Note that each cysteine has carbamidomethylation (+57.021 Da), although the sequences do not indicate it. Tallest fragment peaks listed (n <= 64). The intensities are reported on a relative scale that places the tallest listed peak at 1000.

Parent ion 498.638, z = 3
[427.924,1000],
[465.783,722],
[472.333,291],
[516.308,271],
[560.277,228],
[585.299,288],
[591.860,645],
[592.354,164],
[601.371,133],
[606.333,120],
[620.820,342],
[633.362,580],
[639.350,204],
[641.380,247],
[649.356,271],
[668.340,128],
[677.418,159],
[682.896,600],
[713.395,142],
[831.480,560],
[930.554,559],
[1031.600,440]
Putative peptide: IVHITPGVGRFIGK
ID confidence: 90%
Also possible: none in contention
Elemental formula: C70H116N20O16
Share of listed intensity explained: 42%
Bonds covered: 4 of 13
Observed mass: 1492.892 Da
Residues the ladder does not order: I1-V2, H3-I4, P6-V8, G9-K14
Ions assigned: 677.418 -> y6; 930.554 -> y9 +PGV; 465.783 -> y9^2; 1031.600 -> y10 +T; 516.308 -> y10^2; 641.380 -> y12^2 +HI; 427.924 -> y12^3

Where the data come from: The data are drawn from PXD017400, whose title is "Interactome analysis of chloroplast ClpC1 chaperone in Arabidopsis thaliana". The sample derives from Arabidopsis thaliana. Sample details: material: rosette leaf, StrepTactin affinity eluate. The peptides come from proteins digested with trypsin. MS used: Q Exactive.